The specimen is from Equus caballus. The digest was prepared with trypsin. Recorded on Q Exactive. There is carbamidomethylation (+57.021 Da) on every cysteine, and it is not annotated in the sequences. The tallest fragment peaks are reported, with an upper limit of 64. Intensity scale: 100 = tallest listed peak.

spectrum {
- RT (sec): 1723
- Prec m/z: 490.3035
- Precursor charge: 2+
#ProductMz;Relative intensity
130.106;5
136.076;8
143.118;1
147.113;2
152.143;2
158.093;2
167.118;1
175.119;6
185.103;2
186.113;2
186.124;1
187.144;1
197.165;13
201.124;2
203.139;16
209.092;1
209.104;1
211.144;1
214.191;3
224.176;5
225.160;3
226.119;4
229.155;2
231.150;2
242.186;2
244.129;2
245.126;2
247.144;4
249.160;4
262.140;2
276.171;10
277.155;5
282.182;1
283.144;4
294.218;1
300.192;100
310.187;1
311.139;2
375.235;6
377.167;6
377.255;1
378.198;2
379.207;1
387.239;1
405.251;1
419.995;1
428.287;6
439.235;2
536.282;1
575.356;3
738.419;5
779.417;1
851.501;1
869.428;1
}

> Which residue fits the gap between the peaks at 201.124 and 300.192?
Here the gap is 99.068, a match for valine (V) with its residue mass of 99.068.

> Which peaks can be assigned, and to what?
- immonium Y, 136.076
- y1-NH3, 158.093
- y1, 175.119
- b2, 201.124
- internal-KL-CO, 214.191
- internal-KL, 242.186
- internal-LY-CO, 249.160
- internal-LY, 277.155
- b3-H2O, 282.182
- b3, 300.192
- internal-KLY, 405.251
- b4, 428.287
- y3, 439.235

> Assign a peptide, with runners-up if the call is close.
LSVKLYTR
Estimated confidence: fairly confident
Other contenders: none

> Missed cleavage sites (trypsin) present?
1 missed: after K4.

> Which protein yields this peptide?
TNF receptor associated factor 2 (TRAF2, A0A9L0R9Q4), residues 249 to 256.

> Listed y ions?
y1 and y3.

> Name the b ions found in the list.
b2, b3 and b4.